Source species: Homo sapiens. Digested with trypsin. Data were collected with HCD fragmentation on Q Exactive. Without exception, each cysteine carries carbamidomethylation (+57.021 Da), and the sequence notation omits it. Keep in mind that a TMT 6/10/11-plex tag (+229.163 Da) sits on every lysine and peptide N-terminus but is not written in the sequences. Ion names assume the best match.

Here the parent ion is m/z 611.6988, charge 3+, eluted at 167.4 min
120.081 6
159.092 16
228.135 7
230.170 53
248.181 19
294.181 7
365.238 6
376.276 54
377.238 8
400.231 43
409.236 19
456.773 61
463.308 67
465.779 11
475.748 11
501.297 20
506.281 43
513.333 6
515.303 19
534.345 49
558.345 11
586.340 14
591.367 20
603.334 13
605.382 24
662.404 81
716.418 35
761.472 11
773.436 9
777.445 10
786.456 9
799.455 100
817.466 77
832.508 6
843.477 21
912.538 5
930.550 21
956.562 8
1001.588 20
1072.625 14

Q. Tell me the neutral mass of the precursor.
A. 1832.075 Da, from (m/z − 1.00728) × 3.

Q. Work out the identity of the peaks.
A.
y1 +K	376.276
y2 +S	463.308
y3 +A	534.345
y4 +A	605.382
y5 +G	662.404
y6 +V	761.472
y7 +A	832.508
b1 +F	377.238
b2 +E	506.281
b3 +P	603.334
b4 +L	716.418
b5 +T	817.466
b6 +L	930.550
b7 +A	1001.588
b8 +A	1072.625
b5-H2O	799.455
b6-H2O	912.538
internal AVG	228.135
immonium F	120.081
intact tag	230.170

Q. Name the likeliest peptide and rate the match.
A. {"FEPLTLAAVGAASK": "99%"}

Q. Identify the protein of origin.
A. Talin-1 (TLN1, Q9Y490), residues 1738 to 1751.